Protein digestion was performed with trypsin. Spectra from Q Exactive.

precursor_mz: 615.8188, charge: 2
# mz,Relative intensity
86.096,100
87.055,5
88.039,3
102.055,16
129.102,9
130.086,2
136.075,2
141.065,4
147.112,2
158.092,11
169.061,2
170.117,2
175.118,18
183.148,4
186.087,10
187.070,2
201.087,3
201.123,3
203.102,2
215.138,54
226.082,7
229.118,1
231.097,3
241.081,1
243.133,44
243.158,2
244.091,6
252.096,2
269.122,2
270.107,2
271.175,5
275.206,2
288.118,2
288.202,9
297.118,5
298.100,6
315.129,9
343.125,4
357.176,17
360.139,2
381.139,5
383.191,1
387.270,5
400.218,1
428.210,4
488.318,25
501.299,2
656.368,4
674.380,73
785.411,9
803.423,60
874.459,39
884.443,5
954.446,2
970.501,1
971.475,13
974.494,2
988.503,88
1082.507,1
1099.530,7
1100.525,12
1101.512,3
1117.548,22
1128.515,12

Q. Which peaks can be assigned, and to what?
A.
y1 +R	175.12
y2 +L	288.20
y3 +V	387.27
y4 +T	488.32
y6 +GE	674.38
y7 +E	803.42
y8 +A	874.46
y9 +N	988.50
y10 +E	1117.55
b2 +IE	243.13
b3 +N	357.18
b4 +A	428.21
y1-NH3	158.09
y2-NH3	271.18
y6-H2O	656.37
y7-H2O	785.41
y9-H2O	970.50
y9-NH3	971.48
y10-H2O	1099.53
y10-NH3	1100.53
a2	215.14
a4	400.22
EG-H2O internal	169.06
NA internal	186.09
EG internal	187.07
AE internal	201.09
TV internal	201.12
ET-CO internal	203.10
EN-H2O internal	226.08
ET internal	231.10
EN internal	244.09
GET-H2O internal	270.11
GET internal	288.12
ENA-H2O internal	297.12
ENA internal	315.13
imm. L/I	86.10
imm. N	87.06
imm. E	102.06

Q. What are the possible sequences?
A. IENAEGETVLR (confidence 0.99)

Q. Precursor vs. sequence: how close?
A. -1.7 ppm, based on a calculated m/z of 615.8199.